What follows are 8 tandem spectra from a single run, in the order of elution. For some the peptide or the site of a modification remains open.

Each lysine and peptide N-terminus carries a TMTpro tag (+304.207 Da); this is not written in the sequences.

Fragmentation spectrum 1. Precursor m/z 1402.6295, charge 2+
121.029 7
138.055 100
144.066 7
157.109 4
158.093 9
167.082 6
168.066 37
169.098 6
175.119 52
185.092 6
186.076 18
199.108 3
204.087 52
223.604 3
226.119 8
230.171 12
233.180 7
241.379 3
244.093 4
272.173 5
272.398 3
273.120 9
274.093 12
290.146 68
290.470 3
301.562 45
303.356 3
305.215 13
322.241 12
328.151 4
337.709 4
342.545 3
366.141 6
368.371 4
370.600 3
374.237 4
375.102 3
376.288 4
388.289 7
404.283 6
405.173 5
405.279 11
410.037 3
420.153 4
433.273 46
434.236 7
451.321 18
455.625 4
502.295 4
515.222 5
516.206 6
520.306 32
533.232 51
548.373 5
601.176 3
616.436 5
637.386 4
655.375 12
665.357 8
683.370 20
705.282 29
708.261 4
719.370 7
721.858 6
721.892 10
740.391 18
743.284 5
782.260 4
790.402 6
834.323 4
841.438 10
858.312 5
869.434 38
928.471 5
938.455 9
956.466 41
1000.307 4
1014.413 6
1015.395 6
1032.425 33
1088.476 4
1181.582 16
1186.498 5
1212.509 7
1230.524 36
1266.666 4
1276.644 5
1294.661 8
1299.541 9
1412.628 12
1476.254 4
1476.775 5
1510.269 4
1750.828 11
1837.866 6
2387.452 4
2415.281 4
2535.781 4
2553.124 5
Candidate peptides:
- QSYGESPQLLS(ph)PTPTEGDQDDR: 99%
Modified residues: phosphorylation on S11; Calculated monoisotopic mass: 2803.2510 Da; Explained intensity: 58%
Peak assignments:
290.146: y2
175.119: y1
533.232: y4
433.273: b1
956.466: b6
869.434: b5
1230.524: y11
1032.425: y9
520.306: b2
705.282: y6
683.370: b3
740.391: b4
1181.582: b8
305.215: tag ion
655.375: a3
1412.628: y13-H3PO4
405.279: a1
1750.828: y16-H3PO4
841.438: a5
938.455: b6-H2O
273.120: y2-NH3
158.093: y1-NH3
1299.541: y12-H3PO4
665.357: b3-H2O
226.119: PQ internal
1294.661: b9
1212.509: y11-H2O
167.082: SP-H2O internal
1014.413: y9-H2O
1015.395: y9-NH3
516.206: y4-NH3
185.092: SP internal
1837.866: y17-H3PO4
1476.775: b11-H3PO4
1186.498: y21++
928.471: a6
405.173: y3
1276.644: b9-H2O
515.222: y4-H2O
502.295: b2-H2O
157.109: y1-H2O
328.151: PTE internal
244.093: DQ internal
834.323: y7
1266.666: a9
199.108: PT internal

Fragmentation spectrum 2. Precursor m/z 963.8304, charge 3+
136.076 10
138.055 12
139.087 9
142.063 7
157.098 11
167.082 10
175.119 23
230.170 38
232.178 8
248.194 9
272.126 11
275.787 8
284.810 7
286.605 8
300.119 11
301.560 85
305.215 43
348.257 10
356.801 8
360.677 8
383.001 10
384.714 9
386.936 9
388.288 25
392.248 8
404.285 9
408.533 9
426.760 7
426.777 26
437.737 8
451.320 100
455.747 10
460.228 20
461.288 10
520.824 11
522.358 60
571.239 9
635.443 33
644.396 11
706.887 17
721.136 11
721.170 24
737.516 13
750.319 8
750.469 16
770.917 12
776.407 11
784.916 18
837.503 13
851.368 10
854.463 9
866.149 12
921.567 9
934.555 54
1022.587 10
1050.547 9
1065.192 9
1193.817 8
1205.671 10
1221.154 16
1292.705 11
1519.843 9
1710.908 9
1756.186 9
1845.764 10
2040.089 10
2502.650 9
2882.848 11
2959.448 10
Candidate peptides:
- KDS(ph)FSQESSPSSPSDLAK: 95%
Modified residues: phosphorylation on S3; Calculated monoisotopic mass: 2888.4626 Da; Explained intensity: 40%; Protein match: Protein piccolo (Pclo, Q9QYX7); Residues: 1330-1347
Peak assignments:
451.320: y1
522.358: y2
934.555: y6
305.215: tag ion
635.443: y3
426.777: b2++
706.887: b7-H3PO4++
750.469: y4
837.503: y5
737.516: b1
1292.705: y10
300.119: PSD internal
272.126: SSP internal
461.288: b3-H3PO4++
1205.671: y9
571.239: PSSPSD internal
921.567: b3-H3PO4

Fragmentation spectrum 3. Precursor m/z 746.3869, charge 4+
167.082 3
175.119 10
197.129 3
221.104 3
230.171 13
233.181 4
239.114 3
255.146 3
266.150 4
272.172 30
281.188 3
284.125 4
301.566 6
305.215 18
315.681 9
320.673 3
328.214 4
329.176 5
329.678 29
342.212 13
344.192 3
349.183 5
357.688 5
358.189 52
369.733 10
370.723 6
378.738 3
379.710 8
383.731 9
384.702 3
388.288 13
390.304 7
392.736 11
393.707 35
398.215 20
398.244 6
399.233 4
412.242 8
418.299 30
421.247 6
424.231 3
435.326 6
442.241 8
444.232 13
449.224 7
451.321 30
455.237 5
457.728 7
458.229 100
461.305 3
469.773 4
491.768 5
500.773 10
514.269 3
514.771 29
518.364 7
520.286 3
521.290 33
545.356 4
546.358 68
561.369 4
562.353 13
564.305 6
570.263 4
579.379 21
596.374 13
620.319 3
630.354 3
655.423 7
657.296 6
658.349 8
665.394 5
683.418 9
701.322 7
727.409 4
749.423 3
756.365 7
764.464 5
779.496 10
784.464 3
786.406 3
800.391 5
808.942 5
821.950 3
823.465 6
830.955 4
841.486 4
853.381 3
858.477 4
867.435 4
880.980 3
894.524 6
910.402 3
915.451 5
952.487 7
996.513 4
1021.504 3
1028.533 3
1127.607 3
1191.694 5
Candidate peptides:
- LQHTGPADDGATRS(ph)PSIDSIQK: 85%
- LQHTGPADDGAT(ph)RSPSIDSIQK: 10%
The site of the modification is ambiguous.
Modified residues: phosphorylation on S14; Calculated monoisotopic mass: 2981.5105 Da; Explained intensity: 31%; Protein match: Plakophilin-4 (Pkp4, Q68FH0); Residues: 496-517
Peak assignments (top candidate):
546.358: b2
418.299: b1
451.321: y1
579.379: y2
305.215: tag ion
342.212: b3++
562.353: y2-NH3
392.736: b4++
779.496: y4
683.418: b3
383.731: b4-H2O++
412.242: b5-H2O++
518.364: a2
390.304: a1
655.423: a3
894.524: y5
421.247: b5++
1191.694: y8
561.369: y2-H2O
469.773: b6++
284.125: PAD internal
841.486: b5
784.464: b4
880.980: y14-H3PO4++
620.319: b9++

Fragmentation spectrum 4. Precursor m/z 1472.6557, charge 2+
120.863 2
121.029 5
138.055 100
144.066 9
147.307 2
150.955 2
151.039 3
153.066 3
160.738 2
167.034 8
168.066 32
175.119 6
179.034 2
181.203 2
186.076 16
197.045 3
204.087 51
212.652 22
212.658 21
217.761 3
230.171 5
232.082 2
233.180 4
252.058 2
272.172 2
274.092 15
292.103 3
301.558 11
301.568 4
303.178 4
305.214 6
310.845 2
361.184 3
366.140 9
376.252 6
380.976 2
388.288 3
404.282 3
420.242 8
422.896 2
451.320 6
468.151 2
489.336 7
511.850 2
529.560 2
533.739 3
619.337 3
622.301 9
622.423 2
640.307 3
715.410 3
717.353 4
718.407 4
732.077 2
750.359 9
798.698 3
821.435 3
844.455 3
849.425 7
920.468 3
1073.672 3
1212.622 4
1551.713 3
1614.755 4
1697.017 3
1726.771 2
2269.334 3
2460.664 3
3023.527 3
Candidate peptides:
- DSDQVAQS(ph)DGEESPAAEEQLLGER: 65%
- DSDQVAQSDGEES(ph)PAAEEQLLGER: 20%
The site of the modification is ambiguous.
Protein match: Protein transport protein Sec31A (Sec31a, Q3UPL0); Residues: 519-542
Peak assignments (top candidate):
750.359: b4
622.301: b3
420.242: b1
849.425: b5
305.214: tag ion
175.119: y1
1212.622: y11
1614.755: y15
361.184: y3
715.410: y6
821.435: a5
844.455: y7
920.468: b6

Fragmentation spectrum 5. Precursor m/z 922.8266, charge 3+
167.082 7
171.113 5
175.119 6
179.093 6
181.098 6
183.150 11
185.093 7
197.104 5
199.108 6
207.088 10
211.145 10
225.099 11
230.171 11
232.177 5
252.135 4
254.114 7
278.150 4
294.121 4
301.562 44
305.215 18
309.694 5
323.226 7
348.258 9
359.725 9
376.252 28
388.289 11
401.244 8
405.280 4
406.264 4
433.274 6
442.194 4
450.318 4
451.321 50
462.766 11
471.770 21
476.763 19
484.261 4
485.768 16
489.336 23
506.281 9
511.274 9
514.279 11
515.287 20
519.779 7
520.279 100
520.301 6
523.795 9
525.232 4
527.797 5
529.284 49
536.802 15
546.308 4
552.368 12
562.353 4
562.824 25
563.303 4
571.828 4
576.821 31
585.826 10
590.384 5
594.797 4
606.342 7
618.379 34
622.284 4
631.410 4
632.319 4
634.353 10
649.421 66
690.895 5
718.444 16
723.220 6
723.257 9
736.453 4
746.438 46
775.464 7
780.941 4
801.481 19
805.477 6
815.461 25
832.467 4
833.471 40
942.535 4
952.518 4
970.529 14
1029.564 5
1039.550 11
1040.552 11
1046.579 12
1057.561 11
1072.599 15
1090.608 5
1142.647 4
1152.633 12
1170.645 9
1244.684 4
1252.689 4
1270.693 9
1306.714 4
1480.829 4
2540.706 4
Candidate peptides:
- ALEQSHSLPLPTPSSTS(ph)PTK: 70%
- ALEQSHSLPLPTPSS(ph)TSPTK: 10%
- ALEQSHSLPLPT(ph)PSSTSPTK: 5%
- ALEQSHSLPLPTPS(ph)STSPTK: 5%
The site of the modification is ambiguous.
Protein match: Guanine nucleotide exchange factor DBS (Mcf2l, Q64096); Residues: 960-979
Peak assignments (top candidate):
520.279: b7-H2O++
649.421: y3
451.321: y1
529.284: b7++
746.438: b4
833.471: b5
618.379: b3
576.821: b8-H2O++
376.252: b1
815.461: b5-H2O
489.336: b2
476.763: b6-H2O++
305.215: tag ion
485.768: b6++
718.444: y4-H3PO4
970.529: b6
552.368: y2
1152.633: b8-H2O
1057.561: b7
1040.552: b7-H2O isotope
183.150: LP-CO internal
225.099: SH internal
1039.550: b7-H2O
634.353: b9++
585.826: b8++
211.145: LP internal
207.088: SH-H2O internal
1170.645: b8
348.258: a1
359.725: y4-H3PO4++
185.093: PS internal
167.082: PS-H2O internal
805.477: a5
199.108: PT internal
181.098: PT-H2O internal
1090.608: y8-H3PO4
197.104: SH-CO internal
690.895: b10++
1029.564: a7
171.113: PT-CO internal
590.384: a3
594.797: y8++
942.535: a6
780.941: b12-H2O++
631.410: y3-H2O
952.518: b6-H2O
1142.647: a8

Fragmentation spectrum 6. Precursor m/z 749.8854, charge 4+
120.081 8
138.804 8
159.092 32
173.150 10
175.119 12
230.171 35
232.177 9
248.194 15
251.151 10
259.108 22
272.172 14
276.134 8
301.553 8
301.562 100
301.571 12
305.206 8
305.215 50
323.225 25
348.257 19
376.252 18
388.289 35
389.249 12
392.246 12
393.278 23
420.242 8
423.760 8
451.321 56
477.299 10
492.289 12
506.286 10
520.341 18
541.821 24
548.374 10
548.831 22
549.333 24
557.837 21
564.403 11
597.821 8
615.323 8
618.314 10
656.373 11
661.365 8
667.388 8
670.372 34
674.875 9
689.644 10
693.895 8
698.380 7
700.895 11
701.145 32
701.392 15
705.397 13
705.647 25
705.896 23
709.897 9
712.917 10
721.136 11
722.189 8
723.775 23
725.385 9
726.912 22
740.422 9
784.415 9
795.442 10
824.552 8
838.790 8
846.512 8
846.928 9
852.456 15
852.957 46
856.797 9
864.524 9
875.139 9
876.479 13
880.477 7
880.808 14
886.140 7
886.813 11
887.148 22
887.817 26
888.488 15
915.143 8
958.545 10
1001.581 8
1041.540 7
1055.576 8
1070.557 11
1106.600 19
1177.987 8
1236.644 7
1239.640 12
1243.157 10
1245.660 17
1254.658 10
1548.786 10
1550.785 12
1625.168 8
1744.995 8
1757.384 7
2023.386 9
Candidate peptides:
- SKEEQELHDIHS(ph)TRS(ph)K: 85%
- SKEEQELHDIHST(ph)RS(ph)K: 10%
The site of the modification is ambiguous.
Modified residues: phosphorylation on S12 and phosphorylation on S15; Calculated monoisotopic mass: 2995.4987 Da; Explained intensity: 22%; Protein match: Neuronal membrane glycoprotein M6-a (Gpm6a, P35802); Residues: 256-271
Peak assignments (top candidate):
451.321: y1
305.215: tag ion
852.957: b9++
670.372: b6++
541.821: b4++
726.912: b7++
520.341: y2-H3PO4
389.249: y4-H3PO4++
392.246: b1
795.442: b8++
477.299: b3++
618.314: y2
725.385: p-H3PO4++++
597.821: y7-H3PO4++
824.552: b2
661.365: b6-H2O++

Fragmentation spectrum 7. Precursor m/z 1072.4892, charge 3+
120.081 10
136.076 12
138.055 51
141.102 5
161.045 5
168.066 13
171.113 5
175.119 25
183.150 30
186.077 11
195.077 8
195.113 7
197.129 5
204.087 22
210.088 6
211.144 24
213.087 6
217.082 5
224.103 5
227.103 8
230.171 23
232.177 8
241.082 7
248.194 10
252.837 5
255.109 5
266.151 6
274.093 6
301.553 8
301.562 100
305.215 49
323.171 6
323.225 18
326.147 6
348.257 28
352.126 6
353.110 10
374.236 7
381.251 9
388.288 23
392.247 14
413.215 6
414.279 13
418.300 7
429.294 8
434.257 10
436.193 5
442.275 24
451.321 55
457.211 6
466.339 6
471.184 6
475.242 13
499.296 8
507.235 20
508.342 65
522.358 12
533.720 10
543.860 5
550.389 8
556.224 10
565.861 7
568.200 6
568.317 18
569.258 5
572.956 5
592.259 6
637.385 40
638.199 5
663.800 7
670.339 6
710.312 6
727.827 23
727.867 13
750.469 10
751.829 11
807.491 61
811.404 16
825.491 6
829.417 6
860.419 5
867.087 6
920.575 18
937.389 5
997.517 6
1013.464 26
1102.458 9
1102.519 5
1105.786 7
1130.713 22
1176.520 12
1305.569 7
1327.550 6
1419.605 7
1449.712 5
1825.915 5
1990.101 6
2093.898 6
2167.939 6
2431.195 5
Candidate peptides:
- HGSGADS(ph)DYENTQS(ph)GDPLLGLEGK: 45%
- HGSGADS(ph)DYENT(ph)QSGDPLLGLEGK: 40%
- HGS(ph)GADSDYENTQS(ph)GDPLLGLEGK: 5%
The site of the modification is ambiguous.
Protein match: ARF GTPase-activating protein GIT1 (Git1, Q68FF6); Residues: 599-622
Peak assignments (top candidate):
508.342: y2
807.491: y5
451.321: y1
305.215: tag ion
637.385: y3
1013.464: b8-H3PO4
442.275: b1
1130.713: y8
507.235: b8-H3PO4++
920.575: y6
568.317: b3-H2O
811.404: b6-H2O
414.279: a1
136.076: imm Y
1176.520: b9-H3PO4
556.224: b8++
750.469: y4
381.251: PLLG internal
499.296: b2
1305.569: b10-H3PO4
1419.605: b11-H3PO4
565.861: y8++
710.312: b11-H3PO4++
829.417: b6

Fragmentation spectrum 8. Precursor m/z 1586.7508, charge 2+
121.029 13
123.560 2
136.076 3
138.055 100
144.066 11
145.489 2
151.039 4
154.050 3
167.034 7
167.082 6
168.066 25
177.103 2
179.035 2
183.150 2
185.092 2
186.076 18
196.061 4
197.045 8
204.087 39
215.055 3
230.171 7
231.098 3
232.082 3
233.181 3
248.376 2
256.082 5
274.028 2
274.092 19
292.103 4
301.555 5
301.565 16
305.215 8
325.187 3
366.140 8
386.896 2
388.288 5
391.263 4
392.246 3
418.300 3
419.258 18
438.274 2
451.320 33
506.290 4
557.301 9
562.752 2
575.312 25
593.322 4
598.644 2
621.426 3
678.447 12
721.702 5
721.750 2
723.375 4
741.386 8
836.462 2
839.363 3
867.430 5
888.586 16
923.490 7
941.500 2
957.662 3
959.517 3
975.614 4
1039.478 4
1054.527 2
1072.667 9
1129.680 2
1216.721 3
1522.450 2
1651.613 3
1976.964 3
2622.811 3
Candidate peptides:
- NSS(ph)PSISPNTSFAS(ph)DGSPSPLGGIK: 30%
- NSSPS(ph)ISPNTSFAS(ph)DGSPSPLGGIK: 15%
- NSS(ph)PSISPNTS(ph)FASDGSPSPLGGIK: 10%
- NSS(ph)PSISPNT(ph)SFASDGSPSPLGGIK: 5%
- another sequence or form: 40%
The site of the modification is ambiguous.
Peak assignments (top candidate):
451.320: y1
575.312: b3-H3PO4
419.258: b1
888.586: y6
678.447: y4
1072.667: y8
305.215: tag ion
391.263: a1
1039.478: b7-H2O
506.290: b2
975.614: y7
325.187: PLGG internal
621.426: y3
1216.721: y10
959.517: b7-H3PO4
839.363: b5-H2O
438.274: PLGGI internal

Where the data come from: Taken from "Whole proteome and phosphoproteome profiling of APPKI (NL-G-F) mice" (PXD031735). Sampled organism(s): Mus musculus. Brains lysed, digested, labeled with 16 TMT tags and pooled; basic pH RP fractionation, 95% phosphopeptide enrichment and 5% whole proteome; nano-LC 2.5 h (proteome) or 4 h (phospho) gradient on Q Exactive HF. Recorded for this sample: material: brain. Digest: trypsin. Spectra were recorded on Q Exactive HF using HCD fragmentation.